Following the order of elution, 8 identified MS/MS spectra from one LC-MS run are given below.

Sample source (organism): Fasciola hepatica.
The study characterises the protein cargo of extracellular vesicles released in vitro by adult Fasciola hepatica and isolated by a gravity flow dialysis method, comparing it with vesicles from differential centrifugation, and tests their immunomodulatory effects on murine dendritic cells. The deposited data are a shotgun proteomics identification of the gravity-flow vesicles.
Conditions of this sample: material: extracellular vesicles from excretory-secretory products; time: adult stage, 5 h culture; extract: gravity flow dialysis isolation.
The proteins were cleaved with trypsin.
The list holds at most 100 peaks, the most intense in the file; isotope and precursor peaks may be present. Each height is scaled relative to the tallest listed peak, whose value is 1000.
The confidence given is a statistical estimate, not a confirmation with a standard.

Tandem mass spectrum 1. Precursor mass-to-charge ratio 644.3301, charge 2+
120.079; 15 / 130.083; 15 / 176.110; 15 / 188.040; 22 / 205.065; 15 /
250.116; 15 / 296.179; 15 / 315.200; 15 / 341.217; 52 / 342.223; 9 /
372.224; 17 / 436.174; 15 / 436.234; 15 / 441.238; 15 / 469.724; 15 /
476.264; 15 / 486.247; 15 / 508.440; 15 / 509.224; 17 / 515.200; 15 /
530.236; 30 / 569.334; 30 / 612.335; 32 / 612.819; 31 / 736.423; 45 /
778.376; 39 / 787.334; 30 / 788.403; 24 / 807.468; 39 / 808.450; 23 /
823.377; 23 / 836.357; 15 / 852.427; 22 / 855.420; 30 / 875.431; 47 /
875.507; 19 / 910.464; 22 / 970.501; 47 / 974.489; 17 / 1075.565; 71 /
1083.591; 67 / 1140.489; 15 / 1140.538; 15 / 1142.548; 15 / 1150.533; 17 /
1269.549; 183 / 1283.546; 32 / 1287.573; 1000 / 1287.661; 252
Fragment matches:
315.200: y3
372.224: y4
970.501: y9
1083.591: y10
205.065: b2
852.427: b8-CH4SO
Suggested sequence: GM(ox)IYNAHLGPAK (90%)
Precursor mass error: +1.2 ppm | Explained intensity: 7% | Organism: Fasciola hepatica | Residues the ladder does not order: G1-M2, Y4-L8, P10-K12

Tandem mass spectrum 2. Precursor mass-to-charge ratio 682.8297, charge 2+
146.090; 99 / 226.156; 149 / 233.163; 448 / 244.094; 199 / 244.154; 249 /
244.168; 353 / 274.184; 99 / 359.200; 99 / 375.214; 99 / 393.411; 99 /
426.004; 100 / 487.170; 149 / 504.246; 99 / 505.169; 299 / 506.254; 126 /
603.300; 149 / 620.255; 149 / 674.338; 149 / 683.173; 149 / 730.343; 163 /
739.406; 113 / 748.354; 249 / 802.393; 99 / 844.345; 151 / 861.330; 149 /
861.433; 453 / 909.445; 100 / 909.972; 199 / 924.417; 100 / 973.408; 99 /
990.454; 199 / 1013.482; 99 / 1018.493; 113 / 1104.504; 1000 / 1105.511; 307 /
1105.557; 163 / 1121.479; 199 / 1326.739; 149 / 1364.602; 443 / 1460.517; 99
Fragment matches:
244.168: y2
359.200: y3
990.454: y8
1104.504: y9
504.246: b4
1121.479: b9
226.156: y2-H2O
233.163: a2
505.169: internal QC(cam)TD
1105.511: y9 13C
Suggested sequence: IFNELQC(cam)TDPK (90%)
Precursor mass error: +0.5 ppm | Explained intensity: 40% | Organism: Fasciola hepatica | Residues the ladder does not order: I1-F2, L5-T8, P10-K11

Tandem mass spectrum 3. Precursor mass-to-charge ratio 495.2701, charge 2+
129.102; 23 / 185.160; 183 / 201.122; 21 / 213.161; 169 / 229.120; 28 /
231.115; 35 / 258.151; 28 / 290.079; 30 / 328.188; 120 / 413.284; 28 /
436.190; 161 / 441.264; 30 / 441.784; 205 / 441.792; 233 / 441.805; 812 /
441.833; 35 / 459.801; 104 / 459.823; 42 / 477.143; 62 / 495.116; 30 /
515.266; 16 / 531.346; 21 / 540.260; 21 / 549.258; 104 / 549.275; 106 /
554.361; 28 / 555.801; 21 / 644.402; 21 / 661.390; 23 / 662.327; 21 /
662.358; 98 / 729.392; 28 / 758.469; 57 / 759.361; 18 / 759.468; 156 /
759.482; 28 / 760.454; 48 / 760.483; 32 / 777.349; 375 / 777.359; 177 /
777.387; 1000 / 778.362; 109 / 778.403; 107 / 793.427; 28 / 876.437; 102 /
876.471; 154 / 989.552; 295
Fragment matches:
436.190: y3
549.275: y4
662.358: y5
777.387: y6
213.161: b2
328.188: b3
554.361: b5
129.102: y1-H2O
Suggested sequence: LVDLIC(cam)EK (99%)
Precursor mass error: -0.7 ppm | Explained intensity: 31% | Organism: Fasciola hepatica | Residues the ladder does not order: L1-V2, C6-K8

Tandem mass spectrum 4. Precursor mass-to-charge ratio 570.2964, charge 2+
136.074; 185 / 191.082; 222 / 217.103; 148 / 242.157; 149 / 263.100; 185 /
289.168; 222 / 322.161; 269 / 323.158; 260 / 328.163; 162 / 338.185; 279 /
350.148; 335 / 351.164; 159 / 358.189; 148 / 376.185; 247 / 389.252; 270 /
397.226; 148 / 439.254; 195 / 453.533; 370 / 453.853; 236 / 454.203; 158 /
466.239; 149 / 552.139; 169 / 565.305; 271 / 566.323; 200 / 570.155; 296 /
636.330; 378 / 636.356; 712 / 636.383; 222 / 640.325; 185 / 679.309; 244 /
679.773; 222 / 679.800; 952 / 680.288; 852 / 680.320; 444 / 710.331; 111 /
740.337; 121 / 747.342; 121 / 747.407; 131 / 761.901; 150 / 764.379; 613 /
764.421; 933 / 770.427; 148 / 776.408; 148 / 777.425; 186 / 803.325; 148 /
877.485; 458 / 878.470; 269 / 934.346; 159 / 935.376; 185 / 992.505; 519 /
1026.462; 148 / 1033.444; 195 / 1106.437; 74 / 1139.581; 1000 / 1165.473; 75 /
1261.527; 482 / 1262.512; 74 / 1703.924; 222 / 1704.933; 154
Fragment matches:
338.185: y2
565.305: y4
636.356: y5
877.485: y7
439.254: y7^2
992.505: y8
263.100: b2
376.185: b3
1139.581: precursor
136.074: imm(Y)
Suggested sequence: FDIQANLYR (99%)
Precursor mass error: +1.0 ppm | Explained intensity: 25% | Organism: Fasciola hepatica | Residues the ladder does not order: N6-L7, Y8-R9

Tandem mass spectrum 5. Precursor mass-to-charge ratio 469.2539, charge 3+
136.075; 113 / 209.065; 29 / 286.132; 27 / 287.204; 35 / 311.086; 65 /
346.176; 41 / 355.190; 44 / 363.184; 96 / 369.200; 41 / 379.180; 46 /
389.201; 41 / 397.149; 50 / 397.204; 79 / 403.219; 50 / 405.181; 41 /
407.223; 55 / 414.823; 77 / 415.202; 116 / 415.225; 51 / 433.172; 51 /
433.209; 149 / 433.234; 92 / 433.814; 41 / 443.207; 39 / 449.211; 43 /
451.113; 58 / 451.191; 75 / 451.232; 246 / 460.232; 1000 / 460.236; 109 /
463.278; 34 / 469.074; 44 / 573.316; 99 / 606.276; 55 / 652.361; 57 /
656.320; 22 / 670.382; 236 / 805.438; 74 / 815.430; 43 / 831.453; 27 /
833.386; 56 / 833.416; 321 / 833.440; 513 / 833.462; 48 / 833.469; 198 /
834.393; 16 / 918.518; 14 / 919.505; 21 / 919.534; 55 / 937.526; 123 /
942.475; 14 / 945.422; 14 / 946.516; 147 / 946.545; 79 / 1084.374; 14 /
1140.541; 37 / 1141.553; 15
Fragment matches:
363.184: y3
460.232: y4
573.316: y5
670.382: b6
833.440: b7
946.516: b8
443.207: y4-NH3
833.386: y7-H2O
652.361: b6-H2O
815.430: b7-H2O
805.438: a7
136.075: imm(Y)
Suggested sequence: KVVIDDYLPMGR (90%)
Precursor mass error: -2.6 ppm | Explained intensity: 46% | Organism: Fasciola hepatica | Residues the ladder does not order: K1-D6, M10-R12

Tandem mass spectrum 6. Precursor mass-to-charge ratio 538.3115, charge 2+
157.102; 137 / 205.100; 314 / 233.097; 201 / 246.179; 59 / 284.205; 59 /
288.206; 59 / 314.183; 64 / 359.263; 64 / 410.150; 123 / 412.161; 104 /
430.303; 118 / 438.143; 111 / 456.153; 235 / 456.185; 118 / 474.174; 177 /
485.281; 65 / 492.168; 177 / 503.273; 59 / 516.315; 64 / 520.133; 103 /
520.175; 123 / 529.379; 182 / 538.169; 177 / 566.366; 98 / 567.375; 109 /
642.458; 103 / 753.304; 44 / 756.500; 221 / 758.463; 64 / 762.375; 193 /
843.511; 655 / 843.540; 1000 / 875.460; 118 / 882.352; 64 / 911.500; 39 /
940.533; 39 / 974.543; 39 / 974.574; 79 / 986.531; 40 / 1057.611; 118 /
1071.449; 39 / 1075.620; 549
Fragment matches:
246.179: y2
359.263: y3
430.303: y4
529.379: y5
642.458: y6
756.500: y7
843.540: y8
974.574: y9
233.097: b2
911.500: b9-H2O
205.100: a2
1075.620: precursor
Suggested sequence: TMSNLVALVK (99%)
Precursor mass error: -2.1 ppm | Explained intensity: 45% | Organism: Fasciola hepatica | Residues the ladder does not order: V9-K10

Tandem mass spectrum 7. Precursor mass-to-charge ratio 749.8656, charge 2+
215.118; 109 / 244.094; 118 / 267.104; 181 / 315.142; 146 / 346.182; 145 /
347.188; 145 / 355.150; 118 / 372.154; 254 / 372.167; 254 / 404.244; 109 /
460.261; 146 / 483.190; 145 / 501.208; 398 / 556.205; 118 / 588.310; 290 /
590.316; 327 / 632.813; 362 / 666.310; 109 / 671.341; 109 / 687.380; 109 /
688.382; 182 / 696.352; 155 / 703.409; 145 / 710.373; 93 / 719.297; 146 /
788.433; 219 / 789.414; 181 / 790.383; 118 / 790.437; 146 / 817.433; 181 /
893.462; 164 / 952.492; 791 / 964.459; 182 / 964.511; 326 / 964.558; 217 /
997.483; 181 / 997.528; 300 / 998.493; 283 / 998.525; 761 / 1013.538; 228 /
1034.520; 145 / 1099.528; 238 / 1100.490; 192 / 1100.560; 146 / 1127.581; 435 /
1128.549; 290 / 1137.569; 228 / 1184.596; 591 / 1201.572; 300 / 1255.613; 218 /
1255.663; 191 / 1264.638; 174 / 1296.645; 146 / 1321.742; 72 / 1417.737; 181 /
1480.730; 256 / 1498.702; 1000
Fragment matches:
590.316: y6
703.409: y7
964.511: y9
1127.581: y10
1184.596: y11
1255.663: y12
244.094: b2
372.154: b4
Suggested sequence: DQAGYFNLGGSLTR (90%)
Precursor mass error: -3.0 ppm | Explained intensity: 18% | Organism: Fasciola hepatica | Residues the ladder does not order: D1-Q2, F6-N7, G9-R14

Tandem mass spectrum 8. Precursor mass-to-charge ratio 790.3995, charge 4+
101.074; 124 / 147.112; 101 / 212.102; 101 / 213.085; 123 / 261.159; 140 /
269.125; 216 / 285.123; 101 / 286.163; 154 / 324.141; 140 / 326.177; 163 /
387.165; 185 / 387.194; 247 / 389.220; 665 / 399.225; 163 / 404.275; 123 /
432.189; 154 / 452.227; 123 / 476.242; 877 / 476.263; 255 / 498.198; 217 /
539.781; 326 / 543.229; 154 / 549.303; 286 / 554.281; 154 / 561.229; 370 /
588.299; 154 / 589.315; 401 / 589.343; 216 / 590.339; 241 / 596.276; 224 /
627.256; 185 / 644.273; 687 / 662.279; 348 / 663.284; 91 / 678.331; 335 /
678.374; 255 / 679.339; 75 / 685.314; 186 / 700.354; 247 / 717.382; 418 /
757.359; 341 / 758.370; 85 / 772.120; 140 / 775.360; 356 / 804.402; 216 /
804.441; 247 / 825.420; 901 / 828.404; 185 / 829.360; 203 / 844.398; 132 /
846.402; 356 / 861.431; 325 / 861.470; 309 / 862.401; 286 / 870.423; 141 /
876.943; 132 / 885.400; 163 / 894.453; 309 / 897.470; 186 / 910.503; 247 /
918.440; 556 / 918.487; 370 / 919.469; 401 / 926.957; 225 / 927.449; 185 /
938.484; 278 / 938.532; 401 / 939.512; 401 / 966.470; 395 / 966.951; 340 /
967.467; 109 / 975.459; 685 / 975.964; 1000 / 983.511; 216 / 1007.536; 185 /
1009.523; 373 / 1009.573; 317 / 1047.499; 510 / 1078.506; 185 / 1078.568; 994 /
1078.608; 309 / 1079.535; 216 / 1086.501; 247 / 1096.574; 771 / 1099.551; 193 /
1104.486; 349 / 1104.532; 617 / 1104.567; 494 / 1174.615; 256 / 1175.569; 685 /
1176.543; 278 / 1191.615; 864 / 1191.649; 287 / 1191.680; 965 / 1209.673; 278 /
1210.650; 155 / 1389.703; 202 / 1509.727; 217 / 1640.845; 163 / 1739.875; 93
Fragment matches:
147.112: y1
389.220: y4
476.242: y5
717.382: y7
804.402: y8
861.431: y9
1047.499: y11
1104.532: y12
1175.569: y13
1389.703: y15
975.459: y20^2
549.303: b5
825.420: b7
1009.523: b9
1096.574: b10
1209.673: b11
1640.845: b15
286.163: y6-H2O^2
700.354: y7-NH3
844.398: y9-NH3
1086.501: y12-H2O
918.440: y19-NH3^2
966.470: y20-H2O^2
966.951: y20-NH3^2
1078.568: b10-H2O
1079.535: b10-NH3
539.781: b10-H2O^2
1191.649: b11-H2O
876.943: b16-NH3^2
926.957: b17-H2O^2
983.511: b18-H2O^2
269.125: internal PNG
432.189: internal PNGY
561.229: internal PNGYE
662.279: internal PNGYET
663.284: internal PNGYET 13C
975.964: y20^2 13C
Suggested sequence: LANIHEFIASLPNGYETLAGEGGSQLSGGQK (90%)
Precursor mass error: +0.3 ppm | Explained intensity: 48% | Organism: Fasciola hepatica | Residues the ladder does not order: L1-H5, E6-F7, I8-A9, P12-Y15, T17-L18, E21-G22, Q25-L26, G28-Q30